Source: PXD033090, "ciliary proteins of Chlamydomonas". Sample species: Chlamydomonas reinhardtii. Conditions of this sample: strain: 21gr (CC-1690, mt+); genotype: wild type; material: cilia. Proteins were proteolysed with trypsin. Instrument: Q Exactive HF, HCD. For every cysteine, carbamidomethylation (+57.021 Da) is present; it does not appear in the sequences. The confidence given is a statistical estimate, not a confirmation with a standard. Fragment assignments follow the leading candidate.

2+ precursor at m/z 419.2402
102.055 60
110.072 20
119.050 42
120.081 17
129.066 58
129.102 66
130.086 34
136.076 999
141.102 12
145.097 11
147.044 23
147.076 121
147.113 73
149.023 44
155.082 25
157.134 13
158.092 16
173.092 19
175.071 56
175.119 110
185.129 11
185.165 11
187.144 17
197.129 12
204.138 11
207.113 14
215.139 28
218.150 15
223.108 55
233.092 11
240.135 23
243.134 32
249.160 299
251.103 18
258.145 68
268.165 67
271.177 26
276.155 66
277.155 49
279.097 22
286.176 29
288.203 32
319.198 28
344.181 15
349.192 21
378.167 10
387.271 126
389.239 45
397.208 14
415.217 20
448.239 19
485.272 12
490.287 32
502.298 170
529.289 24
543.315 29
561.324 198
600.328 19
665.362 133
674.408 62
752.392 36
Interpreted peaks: y1 +K 147.113, y2 +E 276.155, y3 +L 389.239, y4 +T 490.287, y5 +A 561.324, y6 +L 674.408, b2 +YL 277.155, y1-H2O 129.102, y1-NH3 130.086, y2-H2O 258.145, y5-H2O 543.315, a2 249.160, int. AT-CO 145.097, int. AT-H2O 155.082, int. LA-CO 157.134, int. AT 173.092, int. LA 185.129, int. TL-CO 187.144, int. TL-H2O 197.129, int. TL 215.139, int. LE 243.134, int. LAT-H2O 268.165, int. LAT 286.176, int. TLE 344.181, int. ATLE 415.217, imm E 102.055, imm Y 136.076
Peptide: YLATLEK (confidence 0.99)
Mods: none; Molecular formula: C39H64N8O12; Monoisotopic mass: 836.4644 Da; Precursor error: +1.8 ppm; Matched intensity: 63%; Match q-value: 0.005; Neutral mass: 836.466 Da